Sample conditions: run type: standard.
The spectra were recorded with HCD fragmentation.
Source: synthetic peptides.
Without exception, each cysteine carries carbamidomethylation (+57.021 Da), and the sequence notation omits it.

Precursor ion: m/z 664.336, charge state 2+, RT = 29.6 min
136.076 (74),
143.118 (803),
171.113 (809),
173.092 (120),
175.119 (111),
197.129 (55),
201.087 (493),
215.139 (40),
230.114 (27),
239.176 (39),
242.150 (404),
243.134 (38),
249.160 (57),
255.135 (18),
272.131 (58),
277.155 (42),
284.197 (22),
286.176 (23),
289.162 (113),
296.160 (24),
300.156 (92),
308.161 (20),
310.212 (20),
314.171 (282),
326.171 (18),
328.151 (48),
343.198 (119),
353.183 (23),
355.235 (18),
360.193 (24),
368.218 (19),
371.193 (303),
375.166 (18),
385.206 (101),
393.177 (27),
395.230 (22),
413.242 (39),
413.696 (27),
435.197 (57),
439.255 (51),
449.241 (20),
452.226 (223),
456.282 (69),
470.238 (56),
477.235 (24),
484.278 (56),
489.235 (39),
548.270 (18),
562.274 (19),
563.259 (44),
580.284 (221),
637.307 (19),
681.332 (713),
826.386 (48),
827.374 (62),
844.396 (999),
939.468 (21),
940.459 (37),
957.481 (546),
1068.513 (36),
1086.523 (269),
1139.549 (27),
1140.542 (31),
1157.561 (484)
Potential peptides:
1) AVAELYTQYNR | 99%
Modified residues: none; Chemical formula: C59H90N16O19; Calculated mass: 1326.6568 Da; Explained intensity: 93%; Bond coverage: 9 of 10; Measured neutral mass: 1326.657 Da; Residues the ladder does not order: A1-V2
Annotation: {"136.076": "imm. Y", "143.118": "a2", "171.113": "b2", "173.092": "int(AE-CO)", "175.119": "y1", "201.087": "int(AE)", "215.139": "int(EL-CO)", "230.114": "int(TQ)", "242.150": "b3", "243.134": "int(EL)", "249.160": "int(LY-CO)", "277.155": "int(LY)", "289.162": "y2", "296.160": "int(AEL-H2O)", "300.156": "int(VAE)", "314.171": "int(AEL)", "343.198": "a4", "353.183": "b4-H2O", "371.193": "b4", "375.166": "int(YTQ-H2O)", "393.177": "int(YTQ)", "413.242": "int(VAEL)", "413.696": "y6-H2O++", "435.197": "y3-NH3", "452.226": "y3", "456.282": "a5", "470.238": "y7-H2O++", "477.235": "int(AELY)", "484.278": "b5", "562.274": "y4-H2O", "563.259": "y4-NH3", "580.284": "y4", "681.332": "y5", "826.386": "y6-H2O", "827.374": "y6-NH3", "844.396": "y6", "939.468": "y7-H2O", "940.459": "y7-NH3", "957.481": "y7", "1068.513": "y8-H2O", "1086.523": "y8", "1139.549": "y9-H2O", "1140.542": "y9-NH3", "1157.561": "y9"}